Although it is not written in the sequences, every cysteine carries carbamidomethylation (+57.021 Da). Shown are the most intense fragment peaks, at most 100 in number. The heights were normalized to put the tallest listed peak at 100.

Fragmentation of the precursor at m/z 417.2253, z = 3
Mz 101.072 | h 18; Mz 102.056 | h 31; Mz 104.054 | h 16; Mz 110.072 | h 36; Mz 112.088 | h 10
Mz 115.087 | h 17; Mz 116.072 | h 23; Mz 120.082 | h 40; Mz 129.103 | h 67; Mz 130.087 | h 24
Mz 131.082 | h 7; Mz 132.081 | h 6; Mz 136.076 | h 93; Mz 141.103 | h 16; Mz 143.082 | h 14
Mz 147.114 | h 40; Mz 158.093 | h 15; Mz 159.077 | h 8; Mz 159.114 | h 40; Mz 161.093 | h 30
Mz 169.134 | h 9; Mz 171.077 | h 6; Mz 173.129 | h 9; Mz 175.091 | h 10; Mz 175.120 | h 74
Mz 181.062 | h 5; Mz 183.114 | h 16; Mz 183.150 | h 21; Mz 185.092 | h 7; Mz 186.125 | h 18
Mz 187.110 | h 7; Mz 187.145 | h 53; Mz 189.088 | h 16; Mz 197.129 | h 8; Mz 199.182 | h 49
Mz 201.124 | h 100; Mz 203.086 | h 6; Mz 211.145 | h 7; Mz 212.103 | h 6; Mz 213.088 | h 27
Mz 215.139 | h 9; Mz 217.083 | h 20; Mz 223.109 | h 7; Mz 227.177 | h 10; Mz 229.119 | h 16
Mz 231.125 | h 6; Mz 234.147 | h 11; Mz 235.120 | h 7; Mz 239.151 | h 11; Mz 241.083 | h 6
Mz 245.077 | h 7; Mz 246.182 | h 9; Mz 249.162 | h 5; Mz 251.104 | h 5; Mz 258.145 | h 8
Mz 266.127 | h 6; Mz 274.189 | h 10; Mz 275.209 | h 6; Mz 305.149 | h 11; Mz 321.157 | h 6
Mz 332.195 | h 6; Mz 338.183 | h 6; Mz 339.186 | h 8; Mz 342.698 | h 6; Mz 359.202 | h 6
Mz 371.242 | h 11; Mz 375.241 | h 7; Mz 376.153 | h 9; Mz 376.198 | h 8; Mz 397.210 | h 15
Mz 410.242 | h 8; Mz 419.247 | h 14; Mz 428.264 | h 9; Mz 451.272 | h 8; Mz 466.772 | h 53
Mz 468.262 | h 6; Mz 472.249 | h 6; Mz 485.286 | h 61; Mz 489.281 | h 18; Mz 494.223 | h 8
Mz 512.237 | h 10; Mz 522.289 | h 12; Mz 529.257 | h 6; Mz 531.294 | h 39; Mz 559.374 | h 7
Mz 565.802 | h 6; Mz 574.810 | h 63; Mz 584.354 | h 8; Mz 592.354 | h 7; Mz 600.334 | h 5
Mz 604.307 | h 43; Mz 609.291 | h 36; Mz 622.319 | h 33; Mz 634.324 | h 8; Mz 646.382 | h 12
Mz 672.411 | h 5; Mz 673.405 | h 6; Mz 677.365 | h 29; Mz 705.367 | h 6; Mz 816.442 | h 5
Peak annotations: imm. E (102.06), imm. R-NH3 (112.09), imm. Y (136.08), y1-NH3 (158.09), a2 (161.09), b2-H2O (171.08), y1 (175.12), b2 (189.09), y2-NH3 (321.16), y2 (338.18), y5(2+) (339.19), y3 (451.27), y7(2+) (466.77), y8-H2O(2+) (522.29), y8(2+) (531.29), y9-H2O(2+) (565.80), y9(2+) (574.81), y5 (677.37), y6-NH3 (816.44)
Shortlist:
1. TSEVRPELYR: 99%
Formula: C54H88N16O18
Monoisotopic mass: 1248.6463 Da
Mass error: +6.2 ppm
Bond coverage: 7 of 9
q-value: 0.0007
Observed mass: 1248.654 Da
Order not fixed by the main ion series: V4-R5, P6-E7

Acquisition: The biological source of the sample is Candida albicans. Recorded for this sample: material: isolated mitochondria; extract: FASP trypsin digest. enzyme=trypsin. Spectra from LTQ Orbitrap Elite, fragmentation method HCD.